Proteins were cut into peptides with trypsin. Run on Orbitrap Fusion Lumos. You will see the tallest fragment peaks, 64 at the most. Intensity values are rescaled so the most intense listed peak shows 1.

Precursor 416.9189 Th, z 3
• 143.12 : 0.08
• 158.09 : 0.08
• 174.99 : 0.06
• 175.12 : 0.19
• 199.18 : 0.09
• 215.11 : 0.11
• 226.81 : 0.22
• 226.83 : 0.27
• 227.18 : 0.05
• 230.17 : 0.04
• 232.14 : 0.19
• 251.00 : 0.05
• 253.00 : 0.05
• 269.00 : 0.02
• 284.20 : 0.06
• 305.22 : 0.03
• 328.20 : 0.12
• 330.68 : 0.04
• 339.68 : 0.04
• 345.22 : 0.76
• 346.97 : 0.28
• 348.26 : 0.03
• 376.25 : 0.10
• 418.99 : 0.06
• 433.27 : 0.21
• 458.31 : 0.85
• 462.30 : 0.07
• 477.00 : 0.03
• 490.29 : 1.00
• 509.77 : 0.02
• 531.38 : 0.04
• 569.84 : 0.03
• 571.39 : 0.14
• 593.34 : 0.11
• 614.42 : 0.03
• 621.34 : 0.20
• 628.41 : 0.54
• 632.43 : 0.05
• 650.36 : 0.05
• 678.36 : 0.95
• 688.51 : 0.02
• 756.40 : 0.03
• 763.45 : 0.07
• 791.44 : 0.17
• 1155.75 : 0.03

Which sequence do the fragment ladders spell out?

From precursor m/z 416.9189 and charge 3+, the neutral mass comes to 1247.735 Da.

From the C-terminus, the y series, with water plus one proton (19.018) as its origin:
y1 175.12: +156.10 = R
y2 232.14: +57.02 = G
y3 345.22: +113.08 = L/I
y4 458.31: +113.09 = L/I
y5 571.39: +113.08 = L/I
y6 628.41: +57.02 = G
End of the y ladder to MH+: 620.33 = a gap, not read here

b ions read from the N-terminal end; the starting point is a proton (1.007):
b1 376.25: +375.24 = A with the terminal +304.21
b2 433.27: +57.02 = G
b3 490.29: +57.02 = G
b4 621.34: +131.05 = M
b5 678.36: +57.02 = G
b6 791.44: +113.08 = L/I

The spectrum is assigned to [TMTpro]-AGGMGLILGR, calculated mass 1247.734 Da. These steps cannot tell L from I.

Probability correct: 0.99
Interpreted peaks: y1-NH3+ = 158.09; y1+ = 175.12; int(LI-CO) = 199.18; y2-NH3+ = 215.11; int(LI) = 227.18; y2+ = 232.14; int(GLI) = 284.20; cleaved tag = 305.22; y3-NH3+ = 328.20; y3+ = 345.22; a1+ = 348.26; b1+ = 376.25; b2+ = 433.27; y4+ = 458.31; a3+ = 462.30; b3+ = 490.29; y5+ = 571.39; a4+ = 593.34; b4+ = 621.34; y6+ = 628.41; a5+ = 650.36; b5+ = 678.36; a6+ = 763.45; b6+ = 791.44